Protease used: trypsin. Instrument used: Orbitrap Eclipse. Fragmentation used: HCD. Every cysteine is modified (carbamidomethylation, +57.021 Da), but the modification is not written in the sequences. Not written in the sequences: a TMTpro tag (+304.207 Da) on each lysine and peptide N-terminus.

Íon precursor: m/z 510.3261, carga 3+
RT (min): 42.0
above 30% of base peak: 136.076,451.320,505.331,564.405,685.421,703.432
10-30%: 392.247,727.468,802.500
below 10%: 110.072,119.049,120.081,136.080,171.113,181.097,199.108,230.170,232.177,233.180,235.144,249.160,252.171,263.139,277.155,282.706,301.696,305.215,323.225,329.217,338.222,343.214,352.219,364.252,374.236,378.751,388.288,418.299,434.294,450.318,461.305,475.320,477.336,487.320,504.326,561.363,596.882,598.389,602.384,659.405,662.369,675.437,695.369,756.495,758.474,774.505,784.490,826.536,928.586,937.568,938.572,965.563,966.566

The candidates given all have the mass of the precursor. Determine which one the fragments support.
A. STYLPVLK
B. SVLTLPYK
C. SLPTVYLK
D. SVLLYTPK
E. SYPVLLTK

Pick C, SLPTVYLK.

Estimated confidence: confident, 99%
Assigned peaks: imm. Y 136.076, int PT-CO 171.113, int PT-H2O 181.097, int PT 199.108, int VY-CO 235.144, int YL-CO 249.160, int VY 263.139, int YL 277.155, y2^2 282.706, whole tag 305.215, a1 364.252, b1 392.247, y1-NH3 434.294, y1 451.320, a2 477.336, b2-H2O 487.320, prec-H2O^3 504.326, b2 505.331, y2 564.405, b3 602.384, a4 675.437, b4-H2O 685.421, b4 703.432, y3 727.468, a5 774.505, b5-H2O 784.490, b5 802.500, y4 826.536, a6 937.568, b6 965.563, b6 isotope 966.566